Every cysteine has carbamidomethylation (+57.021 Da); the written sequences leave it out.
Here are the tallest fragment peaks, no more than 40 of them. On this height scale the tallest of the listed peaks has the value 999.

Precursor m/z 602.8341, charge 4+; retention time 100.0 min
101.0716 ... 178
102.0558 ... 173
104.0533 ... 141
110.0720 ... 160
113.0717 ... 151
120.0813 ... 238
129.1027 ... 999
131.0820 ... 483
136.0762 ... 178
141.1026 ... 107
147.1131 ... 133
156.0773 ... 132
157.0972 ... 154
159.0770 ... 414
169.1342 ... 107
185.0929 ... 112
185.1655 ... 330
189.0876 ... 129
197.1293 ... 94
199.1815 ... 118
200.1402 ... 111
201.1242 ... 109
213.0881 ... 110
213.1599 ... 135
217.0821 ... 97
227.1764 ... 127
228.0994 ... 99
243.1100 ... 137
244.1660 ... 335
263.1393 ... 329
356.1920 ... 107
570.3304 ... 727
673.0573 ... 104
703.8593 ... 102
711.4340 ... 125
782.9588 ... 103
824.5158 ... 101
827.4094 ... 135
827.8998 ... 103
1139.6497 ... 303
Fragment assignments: {"immonium Q": 101.07, "immonium E": 102.06, "immonium M": 104.05, "y1-H2O": 129.10, "a2": 131.08, "y1": 147.11, "b2": 159.08, "b3-H2O": 228.10, "y2": 244.17, "y10 2+": 570.33, "y6": 711.43, "y14 2+": 782.96, "y7": 824.52, "y10": 1139.65}
Best match: ASSEQEIVKTPVPSMLEKPLPK (strong)
Modified residues: none | Elemental formula: C107H182N26O34S | Monoisotopic mass: 2407.3032 Da | Error: +1.7 ppm | Intensity explained: 54% | Bonds covered: 7 of 21 | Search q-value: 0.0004 | Measured neutral mass: 2407.307 Da | Stretches of unproven order: A1-S2, S3-V8, K9-V12, P13-M15, E17-L20

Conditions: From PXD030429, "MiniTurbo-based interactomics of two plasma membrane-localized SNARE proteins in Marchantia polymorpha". Species: Marchantia polymorpha. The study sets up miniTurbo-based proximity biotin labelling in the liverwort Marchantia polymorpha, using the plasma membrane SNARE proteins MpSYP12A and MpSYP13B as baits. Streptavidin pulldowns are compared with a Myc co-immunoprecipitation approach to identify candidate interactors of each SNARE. Enzyme: trypsin. Fragmentation was carried out by HCD, with Q Exactive as the instrument.